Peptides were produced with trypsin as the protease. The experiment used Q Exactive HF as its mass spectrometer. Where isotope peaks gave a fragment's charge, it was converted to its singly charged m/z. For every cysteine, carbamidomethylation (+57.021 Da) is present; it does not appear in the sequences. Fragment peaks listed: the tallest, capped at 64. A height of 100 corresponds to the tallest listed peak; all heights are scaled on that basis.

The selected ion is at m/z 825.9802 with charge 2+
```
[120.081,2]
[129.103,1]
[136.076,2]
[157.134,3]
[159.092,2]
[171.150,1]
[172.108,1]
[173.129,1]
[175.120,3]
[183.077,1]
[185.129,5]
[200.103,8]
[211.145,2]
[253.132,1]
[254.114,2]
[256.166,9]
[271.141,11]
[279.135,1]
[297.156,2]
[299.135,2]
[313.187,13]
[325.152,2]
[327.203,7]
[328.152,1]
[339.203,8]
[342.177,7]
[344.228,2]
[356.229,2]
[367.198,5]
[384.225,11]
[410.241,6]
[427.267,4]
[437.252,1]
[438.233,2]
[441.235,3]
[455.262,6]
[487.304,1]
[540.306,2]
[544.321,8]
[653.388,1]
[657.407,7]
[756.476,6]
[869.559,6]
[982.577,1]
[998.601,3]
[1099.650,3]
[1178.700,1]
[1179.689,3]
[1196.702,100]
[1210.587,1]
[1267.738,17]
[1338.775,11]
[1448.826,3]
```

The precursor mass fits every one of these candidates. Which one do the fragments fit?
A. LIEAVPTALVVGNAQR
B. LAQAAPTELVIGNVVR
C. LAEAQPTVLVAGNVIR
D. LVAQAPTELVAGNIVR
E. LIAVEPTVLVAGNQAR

B
Compare the matched b and y ions: 1 for A, 15 for B, 2 for C, 1 for D and 1 for E.

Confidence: very high
Ions assigned: y1 175.120, y4 487.304, y5 544.321, y6 657.407, y7 756.476, y8 869.559, y9 998.601, y10 1099.650, y11 1196.702, y12 1267.738, y13 1338.775, b2 185.129, b3 313.187, b4 384.225, b5 455.262, y3-NH3 356.229, y11-H2O 1178.700, y14-H2O 1448.826, b4-NH3 367.198, b5-H2O 437.252, b5-NH3 438.233, a2 157.134, a5 427.267, internal-AQ-CO 172.108, internal-AQ 200.103, internal-AQA 271.141, internal-PTE 328.152, internal-AQAA 342.177, internal-PTEL 441.235, internal-PTELV 540.306, internal-PTELVI 653.388